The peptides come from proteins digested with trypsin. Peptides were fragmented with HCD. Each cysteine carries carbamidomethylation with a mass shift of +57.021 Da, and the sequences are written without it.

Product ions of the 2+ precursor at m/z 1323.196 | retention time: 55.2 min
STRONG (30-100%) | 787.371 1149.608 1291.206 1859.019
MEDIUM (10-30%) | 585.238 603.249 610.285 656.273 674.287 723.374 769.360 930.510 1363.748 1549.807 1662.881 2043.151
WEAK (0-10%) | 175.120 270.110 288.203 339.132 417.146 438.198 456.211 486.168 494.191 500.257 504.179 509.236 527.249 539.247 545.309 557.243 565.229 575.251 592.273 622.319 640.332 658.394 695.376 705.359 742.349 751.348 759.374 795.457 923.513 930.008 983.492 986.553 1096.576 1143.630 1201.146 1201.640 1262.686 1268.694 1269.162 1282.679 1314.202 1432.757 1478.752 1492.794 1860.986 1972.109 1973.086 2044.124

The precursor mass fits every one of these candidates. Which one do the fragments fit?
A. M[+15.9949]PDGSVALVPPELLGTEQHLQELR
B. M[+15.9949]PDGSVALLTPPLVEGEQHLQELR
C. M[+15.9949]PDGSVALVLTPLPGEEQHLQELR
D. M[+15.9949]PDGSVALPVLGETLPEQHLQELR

It's D: M[+15.9949]PDGSVALPVLGETLPEQHLQELR.

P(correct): 0.99
Annotation:
| m/z | ion |
|---|---|
| 175.120 | y1 +R |
| 288.203 | y2 +L |
| 545.309 | y4 +QE |
| 658.394 | y5 +L |
| 795.457 | y6 +H |
| 923.513 | y7 +Q |
| 1149.608 | y9 +PE |
| 1262.686 | y10 +L |
| 1363.748 | y11 +T |
| 1492.794 | y12 +E |
| 1549.807 | y13 +G |
| 1662.881 | y14 +L |
| 1859.019 | y16 +PV |
| 930.008 | y16 2+ |
| 1972.109 | y17 +L |
| 986.553 | y17 2+ |
| 2043.151 | y18 +A |
| 1143.630 | y21 2+ +GSV |
| 1201.146 | y22 2+ +D |
| 417.146 | b4 |
| 504.179 | b5 +S |
| 603.249 | b6 +V |
| 674.287 | b7 +A |
| 787.371 | b8 +L |
| 983.492 | b10 +PV |
| 1096.576 | b11 +L |
| 486.168 | b5-H2O |
| 539.247 | b6-CH4SO |
| 585.238 | b6-H2O |
| 610.285 | b7-CH4SO |
| 656.273 | b7-H2O |
| 723.374 | b8-CH4SO |
| 769.360 | b8-H2O |
| 1478.752 | b15-H2O |
| 575.251 | a6 |
| 759.374 | a8 |
| 1314.202 | parent-H2O 2+ |
| 270.110 | int PDG |
| 456.211 | int PDGSV |
| 527.249 | int PDGSVA |
| 930.510 | y16 2+ isotope |
| 1201.640 | y22 2+ isotope |